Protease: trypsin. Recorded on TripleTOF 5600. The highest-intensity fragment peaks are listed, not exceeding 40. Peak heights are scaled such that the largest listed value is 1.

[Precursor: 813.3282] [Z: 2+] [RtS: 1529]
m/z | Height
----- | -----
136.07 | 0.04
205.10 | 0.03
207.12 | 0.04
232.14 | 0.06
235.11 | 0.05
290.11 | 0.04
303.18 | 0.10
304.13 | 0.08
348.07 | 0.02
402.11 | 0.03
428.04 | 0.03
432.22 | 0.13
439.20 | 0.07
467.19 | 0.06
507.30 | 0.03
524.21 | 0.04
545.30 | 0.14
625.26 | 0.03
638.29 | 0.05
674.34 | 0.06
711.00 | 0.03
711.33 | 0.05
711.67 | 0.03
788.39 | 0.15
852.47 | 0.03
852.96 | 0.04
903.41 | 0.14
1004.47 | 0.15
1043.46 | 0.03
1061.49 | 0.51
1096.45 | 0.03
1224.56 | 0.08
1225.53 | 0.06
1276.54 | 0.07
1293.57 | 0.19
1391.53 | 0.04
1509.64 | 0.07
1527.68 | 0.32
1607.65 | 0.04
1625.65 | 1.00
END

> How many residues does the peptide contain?
14 residues in total.

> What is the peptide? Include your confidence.
SFS[Phospho]YGTDNELEAGR
Estimated probability: 99%
Runners-up: none in contention

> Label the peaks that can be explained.
207.12,a2
232.14,y2
235.11,b2
303.18,y3
304.13,b3-H3PO4
402.11,b3
432.22,y4
467.19,b4-H3PO4
524.21,b5-H3PO4
545.30,y5
625.26,b6-H3PO4
674.34,y6
788.39,y7
903.41,y8
1004.47,y9
1043.46,y10-H2O
1061.49,y10
1096.45,b10-H3PO4
1224.56,y11
1293.57,y12-H3PO4
1391.53,y12
1625.65,p

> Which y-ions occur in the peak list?
y2, y3, y4, y5, y6, y7, y8, y9, y10, y11 and y12.

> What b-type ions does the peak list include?
b2 and b3.

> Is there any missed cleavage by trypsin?
Missed cleavages: none.